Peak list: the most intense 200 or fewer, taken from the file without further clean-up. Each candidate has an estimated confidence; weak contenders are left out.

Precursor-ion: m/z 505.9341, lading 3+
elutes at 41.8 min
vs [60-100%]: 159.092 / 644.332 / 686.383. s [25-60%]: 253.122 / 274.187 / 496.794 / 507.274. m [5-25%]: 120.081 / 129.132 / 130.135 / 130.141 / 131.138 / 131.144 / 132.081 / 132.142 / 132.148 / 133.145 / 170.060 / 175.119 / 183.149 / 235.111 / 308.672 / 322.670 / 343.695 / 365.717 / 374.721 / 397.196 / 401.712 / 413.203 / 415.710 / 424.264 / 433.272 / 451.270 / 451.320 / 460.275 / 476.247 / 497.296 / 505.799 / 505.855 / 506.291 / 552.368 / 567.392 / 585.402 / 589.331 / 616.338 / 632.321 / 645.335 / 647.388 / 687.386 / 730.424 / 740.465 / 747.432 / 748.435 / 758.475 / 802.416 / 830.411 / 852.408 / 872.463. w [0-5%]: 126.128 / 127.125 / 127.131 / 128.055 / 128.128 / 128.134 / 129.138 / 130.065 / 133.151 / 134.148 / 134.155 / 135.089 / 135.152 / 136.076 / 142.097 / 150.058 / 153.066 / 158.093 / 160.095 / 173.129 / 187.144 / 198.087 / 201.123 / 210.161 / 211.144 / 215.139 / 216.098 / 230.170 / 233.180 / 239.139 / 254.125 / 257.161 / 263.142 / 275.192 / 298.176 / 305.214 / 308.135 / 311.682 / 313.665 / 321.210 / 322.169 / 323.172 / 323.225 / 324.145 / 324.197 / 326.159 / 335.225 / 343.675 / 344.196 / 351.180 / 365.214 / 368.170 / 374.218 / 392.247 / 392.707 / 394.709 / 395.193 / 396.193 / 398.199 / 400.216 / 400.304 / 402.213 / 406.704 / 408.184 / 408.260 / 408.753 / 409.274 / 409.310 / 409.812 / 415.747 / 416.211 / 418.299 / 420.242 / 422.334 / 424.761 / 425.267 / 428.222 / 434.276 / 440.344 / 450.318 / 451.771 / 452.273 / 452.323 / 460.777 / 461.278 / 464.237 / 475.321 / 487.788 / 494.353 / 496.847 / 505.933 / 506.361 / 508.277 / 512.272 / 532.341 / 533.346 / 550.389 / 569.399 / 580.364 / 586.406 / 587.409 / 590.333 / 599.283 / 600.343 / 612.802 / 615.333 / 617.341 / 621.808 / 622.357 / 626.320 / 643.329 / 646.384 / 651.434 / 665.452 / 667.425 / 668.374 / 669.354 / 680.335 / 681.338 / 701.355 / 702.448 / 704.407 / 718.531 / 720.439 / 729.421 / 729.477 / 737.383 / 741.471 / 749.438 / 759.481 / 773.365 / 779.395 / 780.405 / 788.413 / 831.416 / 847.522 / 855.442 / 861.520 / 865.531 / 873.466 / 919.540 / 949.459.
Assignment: [TMTpro]-SDHWPLSDVR
Confidence: very strong, 99%
Close rivals: none close
Modified residues: a TMTpro tag on the N-terminus
Molecular formula: C61[13C]7H103N17[15N]2O20
Calculated mass: 1514.7802 Da
Backbone bonds with an ion: 7 of 9
Protein match: Acidic fibroblast growth factor intracellular-binding protein (Fibp, Q9JI19)
Precursor neutral mass: 1514.780 Da
Interpreted peaks: 175.119 is y(1), 274.187 is y(2), 476.247 is y(4), 589.331 is y(5), 686.383 is y(6), 343.695 is y(6)^2, 872.463 is y(7), 392.247 is b(1), 644.332 is b(3), 322.670 is b(3)^2, 830.411 is b(4), 415.710 is b(4)^2, 464.237 is b(5)^2, 621.808 is b(8)^2, 158.093 is y(1)-NH3, 257.161 is y(2)-NH3, 668.374 is y(6)-H2O, 669.354 is y(6)-NH3, 855.442 is y(7)-NH3, 428.222 is y(7)-NH3^2, 626.320 is b(3)-H2O, 313.665 is b(3)-H2O^2, 406.704 is b(4)-H2O^2, 612.802 is b(8)-H2O^2, 616.338 is a(3), 802.416 is a(4), 505.933 is prec^3, 173.129 is internal LS-CO, 183.149 is internal PL-CO, 201.123 is internal LS, 211.144 is internal PL, 298.176 is internal PLS, 324.145 is internal HW, 413.203 is internal PLSD, 512.272 is internal PLSDV, 159.092 is imm(W), 305.214 is whole tag, 126.128 is tag reporter, 127.125 is tag reporter, 127.131 is tag reporter, 128.128 is tag reporter, 128.134 is tag reporter, 129.132 is tag reporter, 129.138 is tag reporter, 130.135 is tag reporter, 130.141 is tag reporter, 131.138 is tag reporter, 131.144 is tag reporter, 132.142 is tag reporter, 132.148 is tag reporter, 133.145 is tag reporter, 133.151 is tag reporter, 134.148 is tag reporter, 134.155 is tag reporter, 135.152 is tag reporter, 160.095 is imm(W) 13C, 275.192 is y(2) 13C, 323.172 is b(3)^2 13C, 344.196 is y(6)^2 13C, 416.211 is b(4)^2 13C, 590.333 is y(5) 13C, 617.341 is a(3) 13C, 645.335 is b(3) 13C, 687.386 is y(6) 13C, 831.416 is b(4) 13C, 873.466 is y(7) 13C

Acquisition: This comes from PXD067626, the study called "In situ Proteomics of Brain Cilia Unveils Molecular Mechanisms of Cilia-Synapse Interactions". The sample comes from Mus musculus. Experimental condition: extract: streptavidin-enriched biotinylated proteins; fraction: fraction 5. Protease: trypsin. MS/MS fragmentation: HCD.